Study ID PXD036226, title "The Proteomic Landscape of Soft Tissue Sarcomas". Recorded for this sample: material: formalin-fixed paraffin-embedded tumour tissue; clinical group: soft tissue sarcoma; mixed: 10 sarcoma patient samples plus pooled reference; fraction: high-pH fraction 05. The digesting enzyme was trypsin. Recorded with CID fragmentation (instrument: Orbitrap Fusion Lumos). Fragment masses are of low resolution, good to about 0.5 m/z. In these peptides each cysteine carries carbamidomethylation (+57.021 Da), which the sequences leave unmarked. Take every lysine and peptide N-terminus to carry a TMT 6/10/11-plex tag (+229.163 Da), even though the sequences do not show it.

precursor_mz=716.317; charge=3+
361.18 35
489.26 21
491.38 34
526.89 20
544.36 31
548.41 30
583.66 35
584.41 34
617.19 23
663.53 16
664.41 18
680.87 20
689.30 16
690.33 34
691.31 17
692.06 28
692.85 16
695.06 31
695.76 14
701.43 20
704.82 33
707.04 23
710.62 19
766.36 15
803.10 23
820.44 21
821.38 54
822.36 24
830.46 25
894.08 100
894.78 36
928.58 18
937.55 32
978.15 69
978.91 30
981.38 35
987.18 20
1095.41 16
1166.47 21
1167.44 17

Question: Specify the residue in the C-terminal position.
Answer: Arginine, symbol R.

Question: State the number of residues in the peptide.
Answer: 16 residues.

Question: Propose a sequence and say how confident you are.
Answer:
1) NTVM(ox)ECDACGM(ox)QQSVR, firm, 99%

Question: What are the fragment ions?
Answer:
y3	361.18
y4	489.26
y8 2+	491.38
y9 2+	526.89
b3	544.36
b7 2+	548.41
b8 2+	583.66
y10 2+	584.41
y5	617.19
y11 2+	664.41
precursor-H2O 3+	710.62
b5	820.44
y7	821.38
y7 13C	822.36
b13 2+	894.08
b14-H2O 2+	928.58
b14 2+	937.55
b15-H2O 2+	978.15
y8	981.38
b15 2+	987.18
b7	1095.41
b8	1166.47

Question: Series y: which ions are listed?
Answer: y3, y4, y5, y7, y8, y9, y10 and y11.